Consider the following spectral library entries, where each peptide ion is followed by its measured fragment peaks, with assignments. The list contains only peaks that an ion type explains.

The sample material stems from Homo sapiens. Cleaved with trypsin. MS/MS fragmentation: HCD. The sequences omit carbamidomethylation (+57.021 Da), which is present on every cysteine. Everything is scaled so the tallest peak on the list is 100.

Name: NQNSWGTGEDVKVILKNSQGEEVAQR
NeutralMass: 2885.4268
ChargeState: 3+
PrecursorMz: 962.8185
mass_to_charge: [216.097,226.082,243.109,357.152,426.176,444.184,788.395,899.516,916.442,957.158,1003.470,1050.061,1100.578,1117.524,1120.589,1129.089,1129.594,1222.138,1245.625,1265.664,1322.677,1358.699]
int: [12,32,71,16,10,28,20,17,12,36,18,23,19,33,11,60,100,30,16,27,37,18]
assignment: ["SQ internal","b2-NH3","b2","b3","b4-H2O","b4","y7","y16++","y8","parent-NH3+++","y9","y19++","y20++","y10","y21-NH3++","y21++","y21++ isotope","y22++","y11","y23++","y24++","y12"]
Match probability: 0.99

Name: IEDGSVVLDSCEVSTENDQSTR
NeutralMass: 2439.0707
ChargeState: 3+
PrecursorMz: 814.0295
mass_to_charge: [175.119,215.139,229.118,243.133,276.165,290.080,363.197,377.111,491.255,492.136,583.273,601.287,606.285,682.336,700.346,704.291,720.325,849.369,950.417,1019.446,1020.419,1037.446,1136.519,1265.554,1304.564]
int: [10,10,6,12,8,9,15,6,24,7,12,11,12,13,16,15,42,43,40,12,13,100,21,11,7]
assignment: ["y1","a2","LD internal","b2","y2","CE internal","y3","SCE internal","y4","DSCE internal","b6-H2O","b6","y5","b7-H2O","b7","y12-H2O++","y6","y7","y8","y9-H2O","y9-NH3","y9","y10","y11","b12"]
Match probability: 0.99

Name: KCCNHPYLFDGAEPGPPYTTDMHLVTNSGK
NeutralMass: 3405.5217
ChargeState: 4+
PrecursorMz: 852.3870
mass_to_charge: [110.071,120.081,127.086,129.102,155.081,233.127,261.123,480.692,506.256,537.235,554.270,605.323,605.629,610.771,668.281,696.793,697.294,700.263,732.312,782.378,796.833,830.900,855.468,873.868,899.433,907.938,1073.459,1303.621,1563.753,1592.665,1593.660]
int: [14,12,11,21,23,10,10,15,25,22,20,17,30,13,20,13,14,33,33,15,64,57,11,14,10,100,10,9,15,17,19]
assignment: ["immonium H","immonium F","PG-CO internal","y1-H2O","PG internal","PY-CO internal","PY internal","b7++","y5","b8++","y15+++","y6","y17+++","b9++","b10++","b11++","b11++ isotope","b5","b12++","y14++","b13++","y15++","y8","b15++","y17-NH3++","y17++","b8","y12","y14","b13","b13 isotope"]
Match probability: 0.99

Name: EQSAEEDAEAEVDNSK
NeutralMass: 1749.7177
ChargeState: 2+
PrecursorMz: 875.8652
mass_to_charge: [129.102,147.113,159.076,201.087,234.144,240.097,241.080,258.108,259.092,288.118,327.129,330.129,345.139,348.187,398.166,399.154,417.161,463.214,527.208,562.281,656.254,691.322,762.360,873.389,891.403,962.443,1077.467,1188.492,1206.510,1317.539,1335.552,1493.623]
int: [19,15,18,36,19,88,32,50,17,36,81,17,20,35,58,18,13,94,39,70,17,47,100,14,53,71,95,18,97,20,69,86]
assignment: ["y1-H2O","y1","SA internal","AE internal","y2","b2-H2O","b2-NH3","b2","EE internal","SAE internal","b3-H2O","AEE internal","b3","y3","b4-H2O","b4-NH3","SAEE internal","y4","b5-H2O","y5","b6-H2O","y6","y7","y8-H2O","y8","y9","y10","y11-H2O","y11","y12-H2O","y12","y14"]
Match probability: 0.99

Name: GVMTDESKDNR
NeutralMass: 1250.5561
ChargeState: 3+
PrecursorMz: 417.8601
mass_to_charge: [104.053,129.102,157.097,175.119,189.087,205.101,217.082,233.095,245.077,272.135,289.162,310.161,330.111,346.124,348.122,365.678,374.682,404.189,432.196,473.715,482.720,532.284,548.241,619.316,748.358,863.385,964.433]
int: [23,100,14,4,2,11,7,6,3,3,33,3,2,2,3,7,4,7,13,4,31,6,29,17,11,20,10]
assignment: ["immonium M","a2","b2","y1","TD-CO internal","MT-CO internal","TD internal","MT internal","DE internal","y2-NH3","y2","y5++","MTD-H2O internal","TDE internal","MTD internal","y6-H2O++","y6++","y3","y7++","y8-H2O++","y8++","y4","y9++","y5","y6","y7","y8"]
Match probability: 0.99

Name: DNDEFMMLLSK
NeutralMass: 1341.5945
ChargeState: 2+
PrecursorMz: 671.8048
mass_to_charge: [102.055,120.081,129.102,130.086,147.112,201.123,202.082,212.066,213.050,216.134,230.077,234.144,245.076,263.087,327.093,328.076,345.103,347.228,392.145,410.155,460.312,474.144,591.351,722.392,869.460,998.506,1113.529]
int: [33,100,42,24,45,18,20,29,40,18,81,95,32,15,20,37,55,64,16,19,42,17,59,70,81,27,23]
assignment: ["immonium E","immonium F","y1-H2O","y1-NH3","y1","LS internal","a2","b2-H2O","b2-NH3","y2-H2O","b2","y2","DE internal","MM internal","b3-H2O","b3-NH3","b3","y3","DEF internal","FMM internal","y4","b4","y5","y6","y7","y8","y9"]
Match probability: 0.99